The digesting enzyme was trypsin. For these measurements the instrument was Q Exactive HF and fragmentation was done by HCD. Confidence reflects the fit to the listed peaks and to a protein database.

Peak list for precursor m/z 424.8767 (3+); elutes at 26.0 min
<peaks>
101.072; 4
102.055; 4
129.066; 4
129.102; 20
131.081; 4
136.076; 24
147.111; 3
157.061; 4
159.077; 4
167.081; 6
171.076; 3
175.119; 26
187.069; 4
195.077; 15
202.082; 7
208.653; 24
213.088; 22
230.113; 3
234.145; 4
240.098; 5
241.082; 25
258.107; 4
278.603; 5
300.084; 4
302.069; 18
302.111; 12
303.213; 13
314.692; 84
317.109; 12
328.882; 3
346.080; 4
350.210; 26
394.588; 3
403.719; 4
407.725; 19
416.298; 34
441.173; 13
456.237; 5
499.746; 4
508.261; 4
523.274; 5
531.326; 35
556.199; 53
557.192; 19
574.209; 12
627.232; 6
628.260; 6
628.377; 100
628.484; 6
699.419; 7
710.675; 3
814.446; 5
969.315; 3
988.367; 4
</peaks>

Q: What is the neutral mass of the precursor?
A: By the relation M = (m/z − 1.00728) × 3, M is 1271.608 Da.

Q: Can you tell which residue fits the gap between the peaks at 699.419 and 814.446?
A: The distance between the peaks is 115.027, which fits the residue mass of aspartate (D), 115.027.

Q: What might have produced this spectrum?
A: QESNDAPDLKR (prob. 99%)

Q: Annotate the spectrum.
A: a1 101.072 | Imm-E 102.055 | internal DA-CO 159.077 | y1 175.119 | internal DA 187.069 | internal SN 202.082 | y3++ 208.653 | internal PD 213.088 | a2 230.113 | b2-H2O 240.098 | b2-NH3 241.082 | b2 258.107 | y2 303.213 | y5++ 314.692 | internal SND 317.109 | y6++ 350.210 | y7++ 407.725 | y3 416.298 | b4-H2O 441.173 | y8-NH3++ 456.237 | y9-NH3++ 499.746 | y9++ 508.261 | y4 531.326 | b5-H2O 556.199 | b5 574.209 | b6-H2O 627.232 | y5 628.377 | y6 699.419 | y7 814.446